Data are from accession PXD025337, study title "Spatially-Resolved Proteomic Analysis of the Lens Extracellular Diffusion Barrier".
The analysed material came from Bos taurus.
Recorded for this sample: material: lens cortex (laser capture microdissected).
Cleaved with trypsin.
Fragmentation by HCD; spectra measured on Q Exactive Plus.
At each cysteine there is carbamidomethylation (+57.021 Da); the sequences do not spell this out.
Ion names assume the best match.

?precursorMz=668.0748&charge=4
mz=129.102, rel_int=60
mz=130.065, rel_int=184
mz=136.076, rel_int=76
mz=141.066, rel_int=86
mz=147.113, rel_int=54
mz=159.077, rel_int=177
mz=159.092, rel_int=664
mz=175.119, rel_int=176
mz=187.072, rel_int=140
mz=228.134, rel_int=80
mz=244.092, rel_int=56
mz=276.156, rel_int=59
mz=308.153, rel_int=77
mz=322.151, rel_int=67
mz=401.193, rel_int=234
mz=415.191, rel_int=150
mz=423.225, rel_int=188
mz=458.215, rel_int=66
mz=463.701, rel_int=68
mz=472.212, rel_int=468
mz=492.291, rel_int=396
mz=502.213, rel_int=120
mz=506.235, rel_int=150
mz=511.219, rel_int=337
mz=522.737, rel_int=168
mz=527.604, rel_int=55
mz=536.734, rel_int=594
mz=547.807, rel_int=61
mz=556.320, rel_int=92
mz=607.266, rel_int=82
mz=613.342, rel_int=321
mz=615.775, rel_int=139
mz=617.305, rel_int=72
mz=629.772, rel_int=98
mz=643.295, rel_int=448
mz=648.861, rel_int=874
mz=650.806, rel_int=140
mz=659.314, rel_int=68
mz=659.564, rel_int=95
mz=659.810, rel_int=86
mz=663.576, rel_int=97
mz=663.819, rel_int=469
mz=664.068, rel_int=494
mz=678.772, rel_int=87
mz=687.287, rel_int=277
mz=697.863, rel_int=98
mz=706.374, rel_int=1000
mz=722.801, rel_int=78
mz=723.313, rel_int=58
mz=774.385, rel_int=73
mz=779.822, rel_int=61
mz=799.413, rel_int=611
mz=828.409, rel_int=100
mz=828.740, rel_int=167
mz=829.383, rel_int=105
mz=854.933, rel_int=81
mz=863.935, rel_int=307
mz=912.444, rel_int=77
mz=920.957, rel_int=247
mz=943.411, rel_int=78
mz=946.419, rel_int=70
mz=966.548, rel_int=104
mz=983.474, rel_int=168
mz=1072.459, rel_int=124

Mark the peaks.
136.076: immonium Y | 159.077: a2 | 159.092: immonium W | 175.119: y1 | 187.072: b2 | 244.092: int(NE) | 322.151: b5 2+ | 415.191: b6 2+ | 463.701: b7-NH3 2+ | 472.212: b7 2+ | 492.291: y8 2+ | 506.235: b4 | 536.734: b8 2+ | 547.807: y9-NH3 2+ | 556.320: y9 2+ | 613.342: y10 2+ | 629.772: b9 2+ | 643.295: b5 | 648.861: y11 2+ | 663.576: precursor-H2O 4+ | 663.819: precursor-NH3 4+ | 664.068: precursor-NH3 4+ iso1 | 678.772: b10-NH3 2+ | 687.287: b10 2+ | 697.863: y12-NH3 2+ | 706.374: y12 2+ | 722.801: b11 2+ | 779.822: b12 2+ | 799.413: y13 2+ | 828.409: y19 3+ | 828.740: y19 3+ iso1 | 854.933: y14-H2O 2+ | 863.935: y14 2+ | 912.444: y15-NH3 2+ | 920.957: y15 2+ | 943.411: b7 | 966.548: y8-NH3 | 1072.459: b8

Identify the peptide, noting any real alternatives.
GEYRHWNEWDANQPQLQSVRR
Confidence: 99%
Alternative assignments: nothing close

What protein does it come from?
Beta-crystallin B3 (CRYBB3, P19141), residues 176 to 196.

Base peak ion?
Ion y12 2+ is the peak at m/z 706.374: the last 12 residues (DANQPQLQSVRR), charge 2+.